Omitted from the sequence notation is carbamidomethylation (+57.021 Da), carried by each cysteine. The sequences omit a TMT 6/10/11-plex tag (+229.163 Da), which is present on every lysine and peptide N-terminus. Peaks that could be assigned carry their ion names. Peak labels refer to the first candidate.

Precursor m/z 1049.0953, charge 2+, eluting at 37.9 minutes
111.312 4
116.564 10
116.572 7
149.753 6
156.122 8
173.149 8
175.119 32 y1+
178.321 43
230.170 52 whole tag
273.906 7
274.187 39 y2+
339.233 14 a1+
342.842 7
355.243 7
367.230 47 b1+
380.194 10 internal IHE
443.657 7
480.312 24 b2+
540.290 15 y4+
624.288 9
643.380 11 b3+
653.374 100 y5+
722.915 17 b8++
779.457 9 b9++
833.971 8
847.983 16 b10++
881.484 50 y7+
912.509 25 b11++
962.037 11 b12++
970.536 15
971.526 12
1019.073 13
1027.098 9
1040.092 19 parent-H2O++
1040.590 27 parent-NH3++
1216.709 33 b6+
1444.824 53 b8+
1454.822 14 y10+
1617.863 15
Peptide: HLYTKDIDIHEVR (0.99)
PTMs: only the fixed ones; Cleavages seen: 9 of 12; Taxon: Homo sapiens; Observed mass: 2096.176 Da; Stretches of unproven order: T4-D6, I7-D8

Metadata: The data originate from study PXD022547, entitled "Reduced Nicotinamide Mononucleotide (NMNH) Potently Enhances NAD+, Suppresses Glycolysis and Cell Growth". This sample is of Homo sapiens origin. The sample: material: cultured cells. Proteins were proteolysed with trypsin. The measurements used Orbitrap Fusion Lumos as the mass spectrometer and HCD for fragmentation.